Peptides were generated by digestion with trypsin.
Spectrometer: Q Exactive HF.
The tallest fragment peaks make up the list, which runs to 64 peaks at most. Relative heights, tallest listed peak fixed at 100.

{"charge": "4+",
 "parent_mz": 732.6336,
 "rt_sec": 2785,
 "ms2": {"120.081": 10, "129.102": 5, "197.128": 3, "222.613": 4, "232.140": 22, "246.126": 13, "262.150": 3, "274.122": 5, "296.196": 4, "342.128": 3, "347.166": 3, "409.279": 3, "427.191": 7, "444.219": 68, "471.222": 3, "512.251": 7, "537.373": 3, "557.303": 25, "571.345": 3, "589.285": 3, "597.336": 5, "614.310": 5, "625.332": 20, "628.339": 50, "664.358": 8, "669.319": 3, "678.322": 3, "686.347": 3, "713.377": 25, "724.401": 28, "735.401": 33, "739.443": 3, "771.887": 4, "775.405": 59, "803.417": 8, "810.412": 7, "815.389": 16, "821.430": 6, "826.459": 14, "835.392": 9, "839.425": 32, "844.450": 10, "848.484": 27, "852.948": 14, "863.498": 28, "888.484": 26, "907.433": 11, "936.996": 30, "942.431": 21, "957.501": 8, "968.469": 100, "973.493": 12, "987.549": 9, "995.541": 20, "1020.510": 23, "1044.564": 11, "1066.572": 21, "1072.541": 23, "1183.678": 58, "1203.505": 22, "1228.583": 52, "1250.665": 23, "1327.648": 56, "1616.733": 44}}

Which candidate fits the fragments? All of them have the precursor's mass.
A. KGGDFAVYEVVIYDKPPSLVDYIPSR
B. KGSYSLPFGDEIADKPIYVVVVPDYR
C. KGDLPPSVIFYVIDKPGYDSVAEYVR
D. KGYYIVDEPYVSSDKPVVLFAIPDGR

Selected: D, KGYYIVDEPYVSSDKPVVLFAIPDGR. Totals of matched b and y ions: 1 for A, 1 for B, 2 for C and 19 for D.

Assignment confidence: confident
Marked peaks: 232.140: y2; 347.166: y3; 444.219: y4; 222.613: y4++; 557.303: y5; 628.339: y6; 775.405: y7; 888.484: y8; 987.549: y9; 1183.678: y11; 512.251: b4; 625.332: b5; 724.401: b6; 839.425: b7; 968.469: b8; 1228.583: b10; 1327.648: b11; 1616.733: b14; 1020.510: b18++; 427.191: y4-NH3; 597.336: a5; 197.128: PV internal; 296.196: PVV internal; 342.128: DEP internal; 409.279: PVVL internal; 120.081: immonium F